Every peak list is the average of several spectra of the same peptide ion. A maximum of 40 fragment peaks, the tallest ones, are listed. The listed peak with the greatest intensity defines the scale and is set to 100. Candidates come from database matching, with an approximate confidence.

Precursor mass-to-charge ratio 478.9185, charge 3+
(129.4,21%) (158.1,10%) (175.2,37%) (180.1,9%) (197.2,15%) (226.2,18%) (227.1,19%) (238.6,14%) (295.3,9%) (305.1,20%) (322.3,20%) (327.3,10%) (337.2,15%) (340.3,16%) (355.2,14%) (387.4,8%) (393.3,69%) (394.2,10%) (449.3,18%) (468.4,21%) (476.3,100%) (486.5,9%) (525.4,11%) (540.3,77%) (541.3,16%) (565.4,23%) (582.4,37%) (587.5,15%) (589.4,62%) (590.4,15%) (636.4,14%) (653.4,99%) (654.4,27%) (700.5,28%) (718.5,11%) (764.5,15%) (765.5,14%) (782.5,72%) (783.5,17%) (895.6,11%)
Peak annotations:
  175.2 y1 +R
  322.3 y2 +F
  393.3 y3 +A
  197.2 y3^2
  540.3 y4 +M[Oxidation]
  226.2 b2 +KP
  355.2 b3 +E
  468.4 b4 +L
  582.4 b5 +N
  895.6 b8 +AEI
  158.1 y1-17
  337.2 b3-18
  565.4 b5-17
  636.4 y5-17 or b6-17
  653.4 y5 or b6
  764.5 b7-18 or y6-18
  782.5 y6 or b7
  394.2 y3 iso1
  541.3 y4 iso1
First choice: KPELNAEIM[Oxidation]AFR (0.99)
Molecular formula: C63H103N17O19S; Cleavages seen: 8 of 11

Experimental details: The sample was prepared from Zea mays. Fragmentation = HCD. Fragments were measured at unit resolution, so match them within 0.5 m/z.